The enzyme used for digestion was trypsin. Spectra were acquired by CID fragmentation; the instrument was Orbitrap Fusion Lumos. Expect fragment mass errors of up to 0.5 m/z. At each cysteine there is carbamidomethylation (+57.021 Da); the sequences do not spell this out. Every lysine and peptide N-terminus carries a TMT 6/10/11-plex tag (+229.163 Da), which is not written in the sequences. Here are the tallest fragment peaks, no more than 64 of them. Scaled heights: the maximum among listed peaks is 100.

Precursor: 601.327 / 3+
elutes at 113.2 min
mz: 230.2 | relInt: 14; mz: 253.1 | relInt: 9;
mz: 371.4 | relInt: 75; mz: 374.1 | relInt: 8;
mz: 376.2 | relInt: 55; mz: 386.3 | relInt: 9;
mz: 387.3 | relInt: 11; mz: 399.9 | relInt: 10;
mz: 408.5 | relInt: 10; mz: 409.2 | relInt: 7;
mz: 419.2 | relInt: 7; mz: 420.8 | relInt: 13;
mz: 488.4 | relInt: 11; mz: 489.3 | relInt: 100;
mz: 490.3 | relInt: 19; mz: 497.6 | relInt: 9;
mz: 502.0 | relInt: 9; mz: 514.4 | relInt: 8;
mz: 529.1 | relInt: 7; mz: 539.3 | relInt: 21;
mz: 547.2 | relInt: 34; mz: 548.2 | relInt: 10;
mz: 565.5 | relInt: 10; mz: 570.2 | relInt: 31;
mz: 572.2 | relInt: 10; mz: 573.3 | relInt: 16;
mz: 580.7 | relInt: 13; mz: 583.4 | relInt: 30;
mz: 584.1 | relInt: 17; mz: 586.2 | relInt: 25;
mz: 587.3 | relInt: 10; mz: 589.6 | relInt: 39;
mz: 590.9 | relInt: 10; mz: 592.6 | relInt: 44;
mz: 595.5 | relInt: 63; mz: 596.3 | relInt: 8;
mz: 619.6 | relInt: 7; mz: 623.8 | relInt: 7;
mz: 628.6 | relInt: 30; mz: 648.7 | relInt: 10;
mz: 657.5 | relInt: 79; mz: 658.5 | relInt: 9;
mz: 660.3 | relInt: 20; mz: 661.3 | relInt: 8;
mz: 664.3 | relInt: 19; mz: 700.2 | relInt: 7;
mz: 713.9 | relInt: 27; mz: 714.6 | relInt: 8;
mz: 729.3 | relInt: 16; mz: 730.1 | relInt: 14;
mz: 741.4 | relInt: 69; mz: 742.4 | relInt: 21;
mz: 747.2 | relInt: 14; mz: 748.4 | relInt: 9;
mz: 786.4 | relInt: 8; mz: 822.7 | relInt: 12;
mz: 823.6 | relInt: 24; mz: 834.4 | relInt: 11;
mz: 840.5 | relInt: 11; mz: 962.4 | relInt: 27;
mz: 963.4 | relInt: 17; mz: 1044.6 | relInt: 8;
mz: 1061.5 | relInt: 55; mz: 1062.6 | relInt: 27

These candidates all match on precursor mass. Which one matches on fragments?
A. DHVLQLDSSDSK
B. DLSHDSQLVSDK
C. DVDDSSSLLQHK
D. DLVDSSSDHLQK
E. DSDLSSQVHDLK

Candidate E, DSDLSSQVHDLK. How many b and y ions match? 6 for A, 3 for B, 3 for C, 5 for D and 17 for E.

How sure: 0.99
Marked peaks:
| m/z | ion |
|---|---|
| 376.2 | y1 |
| 489.3 | y2 |
| 741.4 | y4 |
| 371.4 | y4^2+ |
| 840.5 | y5 |
| 420.8 | y5^2+ |
| 628.6 | y9^2+ |
| 419.2 | y9^3+ |
| 547.2 | b3 |
| 660.3 | b4 |
| 374.1 | b5^2+ |
| 834.4 | b6 |
| 962.4 | b7 |
| 1061.5 | b8 |
| 657.5 | b10^2+ |
| 713.9 | b11^2+ |
| 529.1 | b3-H2O |
| 1044.6 | b8-NH3 |
| 590.9 | b9-H2O^2+ |
| 729.3 | y11^2+ or b5-H2O |
| 595.5 | precursor-H2O^3+ |
| 490.3 | y2 13C |
| 548.2 | b3 13C |
| 661.3 | b4 13C |
| 742.4 | y4 13C |
| 963.4 | b7 13C |
| 1062.6 | b8 13C |